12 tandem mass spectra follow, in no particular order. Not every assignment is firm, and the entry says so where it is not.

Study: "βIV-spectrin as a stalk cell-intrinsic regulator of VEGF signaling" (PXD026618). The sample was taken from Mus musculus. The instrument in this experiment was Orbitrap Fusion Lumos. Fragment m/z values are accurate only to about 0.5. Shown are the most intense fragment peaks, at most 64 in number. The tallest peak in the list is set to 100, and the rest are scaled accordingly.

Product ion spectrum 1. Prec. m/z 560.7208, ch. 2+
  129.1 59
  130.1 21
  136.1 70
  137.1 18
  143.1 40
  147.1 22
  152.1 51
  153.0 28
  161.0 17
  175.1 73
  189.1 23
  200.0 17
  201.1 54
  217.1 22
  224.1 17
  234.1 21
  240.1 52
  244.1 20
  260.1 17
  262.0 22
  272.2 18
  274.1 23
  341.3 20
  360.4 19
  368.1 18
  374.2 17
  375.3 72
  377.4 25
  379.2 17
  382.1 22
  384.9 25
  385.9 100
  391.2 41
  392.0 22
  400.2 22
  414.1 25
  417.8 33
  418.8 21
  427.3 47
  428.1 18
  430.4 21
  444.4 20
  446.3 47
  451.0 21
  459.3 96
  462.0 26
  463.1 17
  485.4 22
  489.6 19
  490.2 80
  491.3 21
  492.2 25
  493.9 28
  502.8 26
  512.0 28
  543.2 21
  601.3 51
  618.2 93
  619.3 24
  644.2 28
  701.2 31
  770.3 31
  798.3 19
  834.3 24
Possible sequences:
1. STS[+79.9663]M[+15.9949]QDTVR [0.95]
Peak annotations: a2 (161.0); y1 (175.1); b2 (189.1); y2 (274.1); y3 (375.3); y7-H3PO4 2+ (417.8); y4 (490.2); y4 13C (491.3); y5 (618.2); y5 13C (619.3); y7-H3PO4 (834.3)

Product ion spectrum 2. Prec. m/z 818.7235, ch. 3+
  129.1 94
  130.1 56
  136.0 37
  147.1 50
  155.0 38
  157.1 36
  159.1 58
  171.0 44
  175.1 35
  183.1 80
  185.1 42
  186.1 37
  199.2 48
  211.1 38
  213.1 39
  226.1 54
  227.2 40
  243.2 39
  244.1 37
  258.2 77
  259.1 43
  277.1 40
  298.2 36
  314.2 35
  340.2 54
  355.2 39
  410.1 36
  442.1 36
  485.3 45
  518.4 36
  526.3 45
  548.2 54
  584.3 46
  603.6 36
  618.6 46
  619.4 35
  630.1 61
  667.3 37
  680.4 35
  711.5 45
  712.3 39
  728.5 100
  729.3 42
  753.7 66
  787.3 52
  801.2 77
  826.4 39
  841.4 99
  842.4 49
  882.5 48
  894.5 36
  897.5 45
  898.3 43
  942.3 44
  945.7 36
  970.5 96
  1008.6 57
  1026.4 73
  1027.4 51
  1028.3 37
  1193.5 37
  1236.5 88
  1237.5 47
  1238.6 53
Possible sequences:
1. KPQESSAIEM[+15.9949]TPIEADYSWQK [0.99]
Peak annotations: y1-H2O (129.1); immonium Y (136.0); y1 (147.1); immonium W (159.1); b2 (226.1); y4 (548.2); y6 (826.4); b8 (841.4); b8 13C (842.4); y7 (897.5); b9 (970.5); y8 (1026.4); y8 13C (1027.4); y10 (1236.5); y10 13C (1237.5)

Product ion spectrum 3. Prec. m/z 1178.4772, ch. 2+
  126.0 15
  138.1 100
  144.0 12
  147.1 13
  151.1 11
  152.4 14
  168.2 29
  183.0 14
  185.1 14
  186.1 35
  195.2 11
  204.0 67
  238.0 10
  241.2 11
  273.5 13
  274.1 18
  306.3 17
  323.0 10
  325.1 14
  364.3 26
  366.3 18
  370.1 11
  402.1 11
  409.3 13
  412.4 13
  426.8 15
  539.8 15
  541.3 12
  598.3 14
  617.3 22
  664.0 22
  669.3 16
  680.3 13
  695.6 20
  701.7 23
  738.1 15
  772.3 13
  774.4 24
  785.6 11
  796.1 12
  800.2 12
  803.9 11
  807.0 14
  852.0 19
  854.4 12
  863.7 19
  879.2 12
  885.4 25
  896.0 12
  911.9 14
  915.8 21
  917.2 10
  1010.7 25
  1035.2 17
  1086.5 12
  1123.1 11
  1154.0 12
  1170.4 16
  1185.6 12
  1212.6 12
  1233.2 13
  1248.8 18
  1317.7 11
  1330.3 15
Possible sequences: no confident match

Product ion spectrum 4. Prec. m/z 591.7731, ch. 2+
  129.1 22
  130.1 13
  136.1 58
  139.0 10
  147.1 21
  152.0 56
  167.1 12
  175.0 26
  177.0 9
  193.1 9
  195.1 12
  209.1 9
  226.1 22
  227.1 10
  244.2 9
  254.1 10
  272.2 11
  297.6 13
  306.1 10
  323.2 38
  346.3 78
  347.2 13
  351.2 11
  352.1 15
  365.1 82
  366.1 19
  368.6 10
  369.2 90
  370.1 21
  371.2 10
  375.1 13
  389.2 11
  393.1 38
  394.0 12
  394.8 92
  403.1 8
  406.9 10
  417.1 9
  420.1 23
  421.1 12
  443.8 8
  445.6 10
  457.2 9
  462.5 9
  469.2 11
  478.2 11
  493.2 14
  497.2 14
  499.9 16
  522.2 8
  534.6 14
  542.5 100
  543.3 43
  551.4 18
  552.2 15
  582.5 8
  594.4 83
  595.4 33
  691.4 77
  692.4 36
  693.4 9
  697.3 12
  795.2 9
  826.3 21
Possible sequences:
1. [-17.0265]-QDS[+79.9663]PPPKPPR selected as M+1 [0.99]
Peak annotations: y1 (175.0); b2-H2O (209.1); y2-H2O (254.1); y2 (272.2); y6 2+ (346.3); y3-H2O (351.2); y3-NH3 (352.1); y3 (369.2); y3 13C (370.1); b4-H3PO4 (393.1); y7 2+ (394.8); y4 (497.2); precursor-H3PO4 2+ (542.5); precursor-H2O 2+ (582.5); y5 (594.4); y5 13C (595.4); y6 (691.4); y6 13C (692.4); b7-H2O (795.2)

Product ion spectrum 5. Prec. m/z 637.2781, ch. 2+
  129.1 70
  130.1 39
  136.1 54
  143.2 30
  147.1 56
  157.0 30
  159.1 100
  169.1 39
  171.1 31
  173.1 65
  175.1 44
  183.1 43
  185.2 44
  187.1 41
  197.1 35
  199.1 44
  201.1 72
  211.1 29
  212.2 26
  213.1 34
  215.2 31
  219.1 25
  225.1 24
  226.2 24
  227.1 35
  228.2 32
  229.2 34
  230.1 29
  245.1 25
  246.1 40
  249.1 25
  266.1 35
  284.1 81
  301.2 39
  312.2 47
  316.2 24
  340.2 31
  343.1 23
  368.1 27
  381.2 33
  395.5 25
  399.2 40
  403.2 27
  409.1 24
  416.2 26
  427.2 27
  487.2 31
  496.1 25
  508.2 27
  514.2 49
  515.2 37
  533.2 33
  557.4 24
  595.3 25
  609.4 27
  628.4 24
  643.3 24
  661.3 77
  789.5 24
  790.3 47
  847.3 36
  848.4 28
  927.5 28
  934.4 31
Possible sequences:
1. [-17.0265]-QDISWFDDHK [0.99]
Peak annotations: y1-H2O (129.1); y1 (147.1); immonium W (159.1); a2 (199.1); b2 (227.1); y2-H2O (266.1); y2 (284.1); a3 (312.2); b3 (340.2); y3 (399.2); b4-H2O (409.1); b4 (427.2); y4-H2O (496.1); y4 (514.2); b5-H2O (595.3); precursor-H2O 2+ (628.4); y5-H2O (643.3); y5 (661.3); y6 (847.3); y7 (934.4)

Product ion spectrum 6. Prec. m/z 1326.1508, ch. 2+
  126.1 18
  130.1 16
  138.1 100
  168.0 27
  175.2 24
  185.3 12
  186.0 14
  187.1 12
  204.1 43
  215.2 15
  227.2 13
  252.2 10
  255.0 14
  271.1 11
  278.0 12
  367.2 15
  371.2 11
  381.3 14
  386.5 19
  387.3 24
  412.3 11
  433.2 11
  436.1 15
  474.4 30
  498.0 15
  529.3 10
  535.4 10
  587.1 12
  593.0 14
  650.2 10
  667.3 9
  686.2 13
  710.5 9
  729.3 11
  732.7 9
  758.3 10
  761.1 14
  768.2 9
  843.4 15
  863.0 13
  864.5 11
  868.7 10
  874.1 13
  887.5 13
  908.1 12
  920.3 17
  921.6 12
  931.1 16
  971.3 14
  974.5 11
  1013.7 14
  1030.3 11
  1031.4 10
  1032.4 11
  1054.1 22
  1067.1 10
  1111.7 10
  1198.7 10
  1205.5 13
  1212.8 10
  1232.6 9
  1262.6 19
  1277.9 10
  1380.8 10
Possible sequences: unidentified

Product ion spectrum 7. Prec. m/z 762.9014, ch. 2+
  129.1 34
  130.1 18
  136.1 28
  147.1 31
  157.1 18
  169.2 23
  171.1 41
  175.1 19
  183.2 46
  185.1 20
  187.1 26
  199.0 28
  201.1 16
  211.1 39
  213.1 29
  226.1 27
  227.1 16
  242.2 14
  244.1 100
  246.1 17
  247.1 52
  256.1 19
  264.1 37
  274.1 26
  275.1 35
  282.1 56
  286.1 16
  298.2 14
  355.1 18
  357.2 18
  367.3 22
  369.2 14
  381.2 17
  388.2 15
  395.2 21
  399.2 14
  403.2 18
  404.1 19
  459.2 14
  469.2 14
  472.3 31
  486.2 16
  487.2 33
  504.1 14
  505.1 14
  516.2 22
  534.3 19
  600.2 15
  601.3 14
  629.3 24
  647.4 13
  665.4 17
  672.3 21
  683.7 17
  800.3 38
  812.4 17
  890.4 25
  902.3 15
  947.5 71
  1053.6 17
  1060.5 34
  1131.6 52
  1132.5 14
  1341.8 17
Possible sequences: no reliable match

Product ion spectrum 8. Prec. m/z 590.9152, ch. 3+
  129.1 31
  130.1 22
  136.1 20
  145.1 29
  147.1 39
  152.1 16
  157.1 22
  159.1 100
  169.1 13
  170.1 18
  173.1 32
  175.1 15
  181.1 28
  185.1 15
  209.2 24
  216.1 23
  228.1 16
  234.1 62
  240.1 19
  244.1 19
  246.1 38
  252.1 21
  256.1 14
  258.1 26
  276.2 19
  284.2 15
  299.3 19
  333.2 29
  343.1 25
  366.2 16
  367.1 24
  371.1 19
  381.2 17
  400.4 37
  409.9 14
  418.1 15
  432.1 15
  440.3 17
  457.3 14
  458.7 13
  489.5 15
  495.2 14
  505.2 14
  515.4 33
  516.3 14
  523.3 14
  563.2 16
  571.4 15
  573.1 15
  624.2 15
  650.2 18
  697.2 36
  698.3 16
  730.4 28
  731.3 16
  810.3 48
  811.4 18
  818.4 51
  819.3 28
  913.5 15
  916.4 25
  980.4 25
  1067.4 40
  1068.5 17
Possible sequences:
1. ATWGDGGDNS[+79.9663]PSNVVSK [0.90]
2. RTCGPPT[+79.9663]HVDCYATK[+42.0106] [0.05]
Peak annotations (first sequence): y1-H2O (129.1); a2 (145.1); y1 (147.1); immonium W (159.1); b2 (173.1); y2-H2O (216.1); y2 (234.1); y3 (333.2); y8-H3PO4 2+ (400.4); y9-H3PO4 2+ (457.3); y7 (730.4); y7 13C (731.3); y9-H3PO4 (913.5)

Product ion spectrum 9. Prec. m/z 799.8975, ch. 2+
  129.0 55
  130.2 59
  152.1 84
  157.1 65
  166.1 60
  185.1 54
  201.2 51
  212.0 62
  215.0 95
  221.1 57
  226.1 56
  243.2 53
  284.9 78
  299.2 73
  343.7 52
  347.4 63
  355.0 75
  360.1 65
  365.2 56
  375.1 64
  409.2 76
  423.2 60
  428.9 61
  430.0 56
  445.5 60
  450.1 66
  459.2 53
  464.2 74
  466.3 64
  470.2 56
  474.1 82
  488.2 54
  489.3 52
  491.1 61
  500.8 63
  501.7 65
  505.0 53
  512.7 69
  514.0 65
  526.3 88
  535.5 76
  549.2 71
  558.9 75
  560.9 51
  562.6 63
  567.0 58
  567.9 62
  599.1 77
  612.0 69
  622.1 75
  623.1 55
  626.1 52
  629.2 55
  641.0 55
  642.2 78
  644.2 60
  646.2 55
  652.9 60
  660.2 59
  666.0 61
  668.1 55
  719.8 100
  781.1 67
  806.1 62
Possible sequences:
1. NYPVK[+42.0106]SFC[+57.0215]IAAER selected as M+2 [0.90]
Peak annotations: y3 or b3 (375.1); b4 (474.1); b5 (644.2)

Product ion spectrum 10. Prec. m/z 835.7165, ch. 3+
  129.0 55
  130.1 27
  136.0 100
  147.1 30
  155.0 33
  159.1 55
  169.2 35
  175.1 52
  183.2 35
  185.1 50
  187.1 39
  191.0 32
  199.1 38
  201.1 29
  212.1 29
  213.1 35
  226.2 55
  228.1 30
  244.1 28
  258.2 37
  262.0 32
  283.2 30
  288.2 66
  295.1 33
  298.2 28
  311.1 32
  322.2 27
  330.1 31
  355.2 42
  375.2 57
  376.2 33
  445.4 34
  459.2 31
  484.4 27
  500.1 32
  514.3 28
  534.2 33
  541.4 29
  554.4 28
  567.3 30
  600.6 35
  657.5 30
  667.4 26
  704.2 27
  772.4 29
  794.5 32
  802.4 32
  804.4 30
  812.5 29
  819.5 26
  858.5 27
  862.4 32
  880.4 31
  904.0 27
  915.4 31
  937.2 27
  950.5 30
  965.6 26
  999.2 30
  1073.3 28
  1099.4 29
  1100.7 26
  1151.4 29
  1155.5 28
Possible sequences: none found

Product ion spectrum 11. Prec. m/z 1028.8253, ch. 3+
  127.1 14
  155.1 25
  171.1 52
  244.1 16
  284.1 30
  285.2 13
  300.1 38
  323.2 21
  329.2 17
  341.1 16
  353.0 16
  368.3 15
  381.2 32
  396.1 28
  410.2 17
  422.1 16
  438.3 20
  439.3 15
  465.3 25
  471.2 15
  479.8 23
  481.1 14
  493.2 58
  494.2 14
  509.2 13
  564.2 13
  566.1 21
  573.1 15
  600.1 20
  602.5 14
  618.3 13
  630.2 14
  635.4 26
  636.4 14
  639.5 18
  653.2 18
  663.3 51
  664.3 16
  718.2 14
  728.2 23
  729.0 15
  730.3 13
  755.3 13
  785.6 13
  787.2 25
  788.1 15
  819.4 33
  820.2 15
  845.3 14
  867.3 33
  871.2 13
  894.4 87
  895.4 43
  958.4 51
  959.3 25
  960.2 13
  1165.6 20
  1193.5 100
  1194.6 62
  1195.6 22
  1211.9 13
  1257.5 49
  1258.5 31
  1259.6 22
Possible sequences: unassigned

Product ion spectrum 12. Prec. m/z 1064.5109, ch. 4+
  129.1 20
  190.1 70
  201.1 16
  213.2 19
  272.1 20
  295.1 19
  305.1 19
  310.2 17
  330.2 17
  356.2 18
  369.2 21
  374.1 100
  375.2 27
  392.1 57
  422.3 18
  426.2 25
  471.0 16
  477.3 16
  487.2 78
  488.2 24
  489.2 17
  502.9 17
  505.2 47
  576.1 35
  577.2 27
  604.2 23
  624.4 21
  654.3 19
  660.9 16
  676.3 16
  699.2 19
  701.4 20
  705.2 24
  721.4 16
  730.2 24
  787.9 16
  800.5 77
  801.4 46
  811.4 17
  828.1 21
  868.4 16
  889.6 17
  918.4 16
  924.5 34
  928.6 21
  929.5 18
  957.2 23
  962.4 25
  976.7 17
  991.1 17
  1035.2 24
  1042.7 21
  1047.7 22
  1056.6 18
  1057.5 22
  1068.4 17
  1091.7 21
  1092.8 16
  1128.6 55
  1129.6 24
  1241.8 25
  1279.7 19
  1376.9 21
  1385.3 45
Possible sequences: unidentified